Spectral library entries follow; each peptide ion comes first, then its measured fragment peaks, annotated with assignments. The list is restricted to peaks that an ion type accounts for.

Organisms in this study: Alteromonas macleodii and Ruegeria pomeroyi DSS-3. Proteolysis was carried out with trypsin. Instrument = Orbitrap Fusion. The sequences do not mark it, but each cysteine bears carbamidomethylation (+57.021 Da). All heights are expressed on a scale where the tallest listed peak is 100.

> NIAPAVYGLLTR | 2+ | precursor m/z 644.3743
1060.614 | 37 y(10)
1043.587 | 2 y(10)-NH3
989.577 | 100 y(9)
972.554 | 1 y(9)-NH3
892.526 | 12 y(8)
821.490 | 16 y(7)
722.417 | 27 y(6)
601.331 | 3 int PAVYGL
559.356 | 13 y(5)
502.332 | 1 y(4)
495.291 | 10 y(9)++
391.198 | 1 int AVYG
389.252 | 3 y(3)
372.223 | 1 y(3)-NH3
339.203 | 3 int APAV
334.175 | 2 int AVY
299.171 | 20 b(3)
282.144 | 8 b(3)-NH3
281.160 | 5 b(3)-H2O
276.166 | 3 y(2)
268.165 | 10 int PAV
259.141 | 1 y(2)-NH3
240.134 | 14 int APA
228.134 | 56 b(2)
215.138 | 3 int LT
211.107 | 9 b(2)-NH3
200.139 | 69 a(2)
197.128 | 2 int LT-H2O
187.144 | 6 int LT-CO
185.128 | 3 int IA
175.119 | 12 y(1)
171.113 | 4 int AV
169.097 | 22 int AP
158.092 | 3 y(1)-NH3
157.133 | 3 int IA-CO
Confidence in the match: secure, 99%

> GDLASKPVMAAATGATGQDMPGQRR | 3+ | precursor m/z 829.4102
1742.812 | 1 b(19)
1357.635 | 2 y(13)-NH3
1128.530 | 1 y(10)-NH3
1101.061 | 5 y(22)++
1065.537 | 10 y(21)++
1056.525 | 1 y(21)-H2O++
1022.015 | 7 y(20)++
1005.471 | 7 b(22)-H2O++
957.965 | 100 y(19)++
949.455 | 5 y(19)-NH3++
948.957 | 2 y(19)-H2O++
909.445 | 5 y(18)++
859.913 | 7 y(17)++
805.887 | 1 b(18)-NH3++
794.386 | 6 y(16)++
758.865 | 4 y(15)++
744.393 | 16 y(6)
727.359 | 1 y(6)-NH3
723.355 | 1 y(14)++
613.349 | 3 y(5)
596.325 | 5 y(5)-NH3
541.284 | 2 int PVMAAA
470.242 | 2 int PVMAA
444.210 | 8 b(5)
426.195 | 3 b(5)-H2O
416.212 | 3 a(5)
372.700 | 18 y(6)++
357.177 | 9 b(4)
329.180 | 3 a(4)
307.178 | 1 y(5)++
287.171 | 2 int ASK
286.139 | 25 b(3)
272.161 | 1 int LAS
269.160 | 3 int ASK-H2O
258.144 | 4 a(3)
244.093 | 1 int QD
216.134 | 22 int SK
203.084 | 1 int MA
198.124 | 4 int SK-H2O
197.128 | 5 int PV
185.128 | 3 int LA
175.119 | 11 y(1)
169.133 | 4 int PV-CO
159.076 | 2 int AS
Confidence in the match: secure, 99%